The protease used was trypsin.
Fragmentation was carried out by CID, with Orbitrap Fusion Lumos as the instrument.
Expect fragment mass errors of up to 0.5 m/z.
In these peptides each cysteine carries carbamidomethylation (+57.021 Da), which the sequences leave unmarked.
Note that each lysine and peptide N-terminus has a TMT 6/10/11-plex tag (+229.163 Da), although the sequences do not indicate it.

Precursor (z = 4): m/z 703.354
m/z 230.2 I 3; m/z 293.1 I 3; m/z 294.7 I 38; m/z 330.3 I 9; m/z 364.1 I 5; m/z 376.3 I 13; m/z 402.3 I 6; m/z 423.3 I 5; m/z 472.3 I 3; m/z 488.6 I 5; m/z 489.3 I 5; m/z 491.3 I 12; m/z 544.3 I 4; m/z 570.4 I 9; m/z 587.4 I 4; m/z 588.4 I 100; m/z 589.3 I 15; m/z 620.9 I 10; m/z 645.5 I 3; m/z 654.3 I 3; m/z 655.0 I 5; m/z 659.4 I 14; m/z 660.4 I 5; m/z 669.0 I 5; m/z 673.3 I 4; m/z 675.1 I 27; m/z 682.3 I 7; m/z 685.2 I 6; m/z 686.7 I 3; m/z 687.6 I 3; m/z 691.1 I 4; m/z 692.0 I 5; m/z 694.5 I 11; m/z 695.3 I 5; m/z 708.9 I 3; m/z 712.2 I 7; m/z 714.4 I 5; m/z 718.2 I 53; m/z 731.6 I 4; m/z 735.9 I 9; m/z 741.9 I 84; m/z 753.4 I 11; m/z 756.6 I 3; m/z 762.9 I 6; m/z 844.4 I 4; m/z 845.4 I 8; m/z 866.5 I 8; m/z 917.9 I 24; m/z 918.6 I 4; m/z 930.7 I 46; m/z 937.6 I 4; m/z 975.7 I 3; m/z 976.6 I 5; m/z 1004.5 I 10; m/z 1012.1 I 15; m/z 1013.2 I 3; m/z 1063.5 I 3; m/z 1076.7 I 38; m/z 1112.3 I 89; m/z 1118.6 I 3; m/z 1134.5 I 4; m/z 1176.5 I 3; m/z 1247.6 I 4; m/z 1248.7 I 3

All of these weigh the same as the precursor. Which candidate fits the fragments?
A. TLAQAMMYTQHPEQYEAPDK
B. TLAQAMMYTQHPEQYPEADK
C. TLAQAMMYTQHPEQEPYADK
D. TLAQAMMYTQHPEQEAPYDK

TLAQAMMYTQHPEQYEAPDK, option A. Count of matched b and y ions: 16 for A, 11 for B, 9 for C and 10 for D.

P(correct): 0.99
Interpreted peaks: 376.3 = y(1); 491.3 = y(2); 588.4 = y(3); 294.7 = y(3)(2+); 659.4 = y(4); 330.3 = y(4)(2+); 917.9 = y(13)(2+); 714.4 = b(5); 845.4 = b(6); 976.6 = b(7); 620.9 = b(9)(2+); 753.4 = b(11)(2+); 866.5 = b(13)(2+); 930.7 = b(14)(2+); 1012.1 = b(15)(2+); 1076.7 = b(16)(2+); 1112.3 = b(17)(2+); 570.4 = y(3)-H2O or b(8)(2+); 589.3 = y(3)+i; 660.4 = y(4)+i